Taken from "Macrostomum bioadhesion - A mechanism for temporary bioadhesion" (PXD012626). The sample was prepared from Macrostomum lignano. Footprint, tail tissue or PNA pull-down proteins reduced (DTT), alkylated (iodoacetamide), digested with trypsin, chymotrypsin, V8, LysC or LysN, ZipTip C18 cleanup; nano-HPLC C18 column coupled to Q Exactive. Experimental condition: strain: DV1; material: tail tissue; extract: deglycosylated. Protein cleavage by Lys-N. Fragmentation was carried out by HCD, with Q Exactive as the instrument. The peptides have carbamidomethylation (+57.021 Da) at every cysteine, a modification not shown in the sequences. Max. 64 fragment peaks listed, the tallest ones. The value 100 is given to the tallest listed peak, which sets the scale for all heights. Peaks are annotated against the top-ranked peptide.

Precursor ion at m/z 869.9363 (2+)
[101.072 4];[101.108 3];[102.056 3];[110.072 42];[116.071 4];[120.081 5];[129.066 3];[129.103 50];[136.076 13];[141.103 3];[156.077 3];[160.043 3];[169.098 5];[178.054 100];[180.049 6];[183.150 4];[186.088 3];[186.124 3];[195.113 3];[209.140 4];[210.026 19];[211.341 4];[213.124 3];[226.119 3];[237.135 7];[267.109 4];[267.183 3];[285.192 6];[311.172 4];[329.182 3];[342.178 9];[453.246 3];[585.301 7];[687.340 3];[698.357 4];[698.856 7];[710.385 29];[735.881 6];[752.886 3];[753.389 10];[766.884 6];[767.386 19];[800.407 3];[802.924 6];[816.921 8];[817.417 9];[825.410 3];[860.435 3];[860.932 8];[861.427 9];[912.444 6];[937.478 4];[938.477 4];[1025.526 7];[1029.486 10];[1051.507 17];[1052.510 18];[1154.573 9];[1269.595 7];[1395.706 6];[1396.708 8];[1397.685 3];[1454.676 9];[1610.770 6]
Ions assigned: {"Imm-Q": 101.072, "a1": 101.108, "Imm-E": 102.056, "Imm-Y": 136.076, "b2-NH3": 169.098, "b2": 186.124, "b3-H2O": 267.183, "b3": 285.192, "GVGQ internal": 342.178, "b5-NH3": 453.246, "b6": 585.301, "y6": 710.385, "b14++": 735.881, "b15++": 817.417, "y7": 825.410, "precursor-H2O++": 860.932, "precursor-NH3++": 861.427, "y8": 912.444, "y9": 1025.526, "b10": 1029.486, "y10": 1154.573, "y11": 1269.595, "y13": 1454.676, "y15": 1610.770}
Possible identities:
1) KGVGQDELSDTRALYS - 99%
Calculated mass: 1737.8533 Da
Intensity explained: 30%
Backbone bonds with an ion: 11 of 15
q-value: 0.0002